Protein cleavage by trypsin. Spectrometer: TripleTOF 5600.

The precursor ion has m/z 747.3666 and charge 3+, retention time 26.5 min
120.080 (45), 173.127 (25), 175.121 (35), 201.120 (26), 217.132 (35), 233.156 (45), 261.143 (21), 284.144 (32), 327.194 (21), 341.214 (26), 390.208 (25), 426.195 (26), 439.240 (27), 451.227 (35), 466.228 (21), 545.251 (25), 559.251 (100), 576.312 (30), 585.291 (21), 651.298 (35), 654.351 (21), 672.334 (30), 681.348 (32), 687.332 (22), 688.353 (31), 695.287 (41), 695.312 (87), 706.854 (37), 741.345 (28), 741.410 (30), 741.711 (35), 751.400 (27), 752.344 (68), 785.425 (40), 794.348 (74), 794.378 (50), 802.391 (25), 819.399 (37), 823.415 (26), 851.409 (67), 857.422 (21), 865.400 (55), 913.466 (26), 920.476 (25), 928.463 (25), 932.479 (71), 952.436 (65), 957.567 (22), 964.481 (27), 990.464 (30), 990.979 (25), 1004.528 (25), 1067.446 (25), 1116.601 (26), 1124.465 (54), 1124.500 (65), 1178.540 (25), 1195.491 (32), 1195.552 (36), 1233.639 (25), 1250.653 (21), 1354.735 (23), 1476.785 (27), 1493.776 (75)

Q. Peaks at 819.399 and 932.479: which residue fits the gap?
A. It works out to 113.080, which fits leucine or isoleucine (L/I) (residue mass 113.084).

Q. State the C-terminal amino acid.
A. Arginine, R.

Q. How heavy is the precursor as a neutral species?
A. (m/z − 1.00728) × 3 = 2239.078 Da.

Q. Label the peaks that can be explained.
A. 175.12 y_1 +R, 451.23 y_3 +FE, 695.29 y_5 +DE, 794.38 y_6 +V, 865.40 y_7 +A, 952.44 y_8 +S, 1067.45 y_9 +D, 1124.50 y_10 +G, 1195.55 y_11 +A, 990.46 y_19^2, 576.31 b_5, 819.40 b_8 +GAD, 932.48 b_9 +I, 1116.60 b_11 +LA, 233.16 a_2, 741.35 precursor-18^3, 559.25 internal PFAGAD, 120.08 immonium F, 990.98 y_19^2 13C

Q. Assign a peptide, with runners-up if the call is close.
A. FLPFAGADILAGDSAVDEFER (confident, 99%)